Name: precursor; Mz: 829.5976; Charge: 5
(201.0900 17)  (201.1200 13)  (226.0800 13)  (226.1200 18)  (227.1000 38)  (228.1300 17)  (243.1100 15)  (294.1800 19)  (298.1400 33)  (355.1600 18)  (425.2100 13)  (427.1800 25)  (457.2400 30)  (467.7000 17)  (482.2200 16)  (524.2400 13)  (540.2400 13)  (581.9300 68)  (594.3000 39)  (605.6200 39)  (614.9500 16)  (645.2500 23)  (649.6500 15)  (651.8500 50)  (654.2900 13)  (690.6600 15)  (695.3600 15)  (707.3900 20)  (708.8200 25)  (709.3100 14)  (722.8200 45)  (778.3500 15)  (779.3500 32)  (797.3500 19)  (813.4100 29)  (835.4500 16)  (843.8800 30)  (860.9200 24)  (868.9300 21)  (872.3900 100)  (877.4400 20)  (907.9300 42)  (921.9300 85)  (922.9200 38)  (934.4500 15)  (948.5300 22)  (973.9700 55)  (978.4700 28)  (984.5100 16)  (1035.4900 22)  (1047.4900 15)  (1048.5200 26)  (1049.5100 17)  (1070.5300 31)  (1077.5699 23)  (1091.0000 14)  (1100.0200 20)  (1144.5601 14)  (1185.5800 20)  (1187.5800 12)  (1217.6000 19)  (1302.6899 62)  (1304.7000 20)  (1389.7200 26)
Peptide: STVHDQEHIMEHLEGVINQPEAEMSPQELQLHYFK
Match probability: 99%
Mass error: +1.2 ppm; Intensity explained: 67%; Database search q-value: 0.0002; Protein's organism: Rattus norvegicus
Annotated peaks:
226.1200 → internal-QP
243.1100 → internal-NQ
294.1800 → y(2)
298.1400 → internal-PEA
355.1600 → internal-QPE
425.2100 → b(4)
427.1800 → internal-PEAE
457.2400 → y(3)
467.7000 → b(8)++
482.2200 → b(12)+++
524.2400 → b(9)++
540.2400 → b(5)
581.9300 → b(15)+++
594.3000 → y(4)
614.9500 → b(16)+++
645.2500 → internal-PEAEMS
649.6500 → y(16)+++
651.8500 → y(10)++
654.2900 → b(11)++
690.6600 → b(18)+++
695.3600 → y(11)++
707.3900 → y(5)
722.8200 → b(12)++
779.3500 → b(13)++
797.3500 → b(7)
835.4500 → y(6)
843.8800 → b(14)++
860.9200 → y(14)++
872.3900 → b(15)++
921.9300 → b(16)++
948.5300 → y(7)
973.9700 → y(16)++
978.4700 → b(17)++
1035.4900 → b(18)++
1047.4900 → b(9)
1077.5699 → y(8)
1091.0000 → b(19)-NH3++
1302.6899 → y(10)
1389.7200 → y(11)

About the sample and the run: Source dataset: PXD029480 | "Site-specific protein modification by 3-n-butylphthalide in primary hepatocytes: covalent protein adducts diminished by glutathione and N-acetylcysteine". The sample was prepared from Rattus norvegicus. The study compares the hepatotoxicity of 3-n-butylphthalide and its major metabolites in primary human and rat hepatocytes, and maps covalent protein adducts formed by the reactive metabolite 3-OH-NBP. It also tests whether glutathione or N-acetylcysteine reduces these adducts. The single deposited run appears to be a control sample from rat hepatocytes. The digesting enzyme was trypsin. Data were collected on Q Exactive HF-X.